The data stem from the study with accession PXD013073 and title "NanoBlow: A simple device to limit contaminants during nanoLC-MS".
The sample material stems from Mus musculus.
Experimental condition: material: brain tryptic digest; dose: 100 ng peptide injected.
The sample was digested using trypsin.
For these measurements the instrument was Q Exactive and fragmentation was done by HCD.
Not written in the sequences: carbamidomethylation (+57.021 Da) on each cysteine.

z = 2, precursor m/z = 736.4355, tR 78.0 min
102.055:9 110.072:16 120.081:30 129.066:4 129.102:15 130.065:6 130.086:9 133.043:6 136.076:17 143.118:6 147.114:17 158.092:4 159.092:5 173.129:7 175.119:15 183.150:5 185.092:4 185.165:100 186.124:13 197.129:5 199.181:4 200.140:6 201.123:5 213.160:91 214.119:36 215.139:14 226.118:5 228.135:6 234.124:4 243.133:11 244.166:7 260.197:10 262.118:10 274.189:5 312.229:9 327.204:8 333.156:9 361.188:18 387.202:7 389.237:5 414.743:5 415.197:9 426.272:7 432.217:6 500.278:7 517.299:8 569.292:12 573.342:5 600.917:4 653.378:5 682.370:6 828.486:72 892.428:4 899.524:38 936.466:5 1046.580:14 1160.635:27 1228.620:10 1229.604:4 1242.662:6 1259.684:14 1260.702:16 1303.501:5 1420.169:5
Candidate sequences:
#1 VIVNFAPTIQEIK [0.99]
Formula: C69H114N16O19 | Monoisotopic mass: 1470.8446 Da | Intensity explained: 74% | Bonds covered: 9 of 12 | Protein: Neuronal growth regulator 1 (Negr1, Q80Z24) | Residues: 213-225 | Protein's organism: Mus musculus | Order not fixed by the main ion series: V1-I2, P7-I9
Fragment annotation:
- immonium E, 102.055
- immonium F, 120.081
- y1-H2O+, 129.102
- y1-NH3+, 130.086
- y1+, 147.114
- a2+, 185.165
- internal VN-CO, 186.124
- internal TI-H2O, 197.129
- b2+, 213.160
- internal VN, 214.119
- internal TI, 215.139
- internal NF-CO, 234.124
- internal EI, 243.133
- y2+, 260.197
- internal NF, 262.118
- b3+, 312.229
- internal IVN, 327.204
- internal NFA, 333.156
- internal VNF, 361.188
- y3+, 389.237
- y7++, 414.743
- b4+, 426.272
- y4-NH3+, 500.278
- y4+, 517.299
- internal PTIQE, 569.292
- b5+, 573.342
- y7+, 828.486
- y8+, 899.524
- y9+, 1046.580
- y10+, 1160.635
- y11-NH3+, 1242.662
- y11+, 1259.684